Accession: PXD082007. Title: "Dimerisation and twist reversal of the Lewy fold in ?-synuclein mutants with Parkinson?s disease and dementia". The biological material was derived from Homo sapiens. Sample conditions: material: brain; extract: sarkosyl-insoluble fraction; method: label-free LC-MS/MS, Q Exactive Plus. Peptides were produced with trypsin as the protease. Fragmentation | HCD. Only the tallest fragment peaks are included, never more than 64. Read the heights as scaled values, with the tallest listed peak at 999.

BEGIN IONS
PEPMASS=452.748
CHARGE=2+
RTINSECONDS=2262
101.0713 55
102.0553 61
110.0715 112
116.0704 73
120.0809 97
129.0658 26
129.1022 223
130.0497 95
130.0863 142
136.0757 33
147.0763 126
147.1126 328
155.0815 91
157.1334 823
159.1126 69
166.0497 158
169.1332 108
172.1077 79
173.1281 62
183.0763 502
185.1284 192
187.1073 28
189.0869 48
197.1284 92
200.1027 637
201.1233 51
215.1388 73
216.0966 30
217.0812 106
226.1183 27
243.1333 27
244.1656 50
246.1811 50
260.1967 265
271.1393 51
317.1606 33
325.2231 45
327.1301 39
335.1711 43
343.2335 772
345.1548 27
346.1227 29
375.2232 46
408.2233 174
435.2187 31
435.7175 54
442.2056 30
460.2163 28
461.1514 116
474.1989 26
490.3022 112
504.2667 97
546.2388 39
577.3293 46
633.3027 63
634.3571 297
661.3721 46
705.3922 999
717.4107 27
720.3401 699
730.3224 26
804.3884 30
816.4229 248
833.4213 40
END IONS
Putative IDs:
  AQAGSFPVK: 99%
Modified residues: none
Formula: C41H65N11O12
Share of listed intensity explained: 55%
Taxon: Homo sapiens
Observed mass: 903.481 Da
Order not fixed by the main ion series: A1-Q2
Assignments: 147.11 y1 | 246.18 y2 | 343.23 y3 | 490.30 y4 | 577.33 y5 | 634.36 y6 | 705.39 y7 | 200.10 b2 | 271.14 b3 | 129.10 y1-H2O | 130.09 y1-NH3 | 325.22 y3-H2O | 816.42 y8-NH3 | 408.22 y8-H2O 2+ | 183.08 b2-NH3 | 172.11 a2 | 129.07 int(AG) | 169.13 int(PV-CO) | 197.13 int(PV) | 216.10 int(AGS) | 101.07 imm(Q) | 120.08 imm(F)
Another precursor seems to contribute: ALSEEDLK [z=2] - 185.13 b2 | 260.20 y2 | 375.22 y3 | 504.27 y4 | 720.34 y6 | 833.42 y7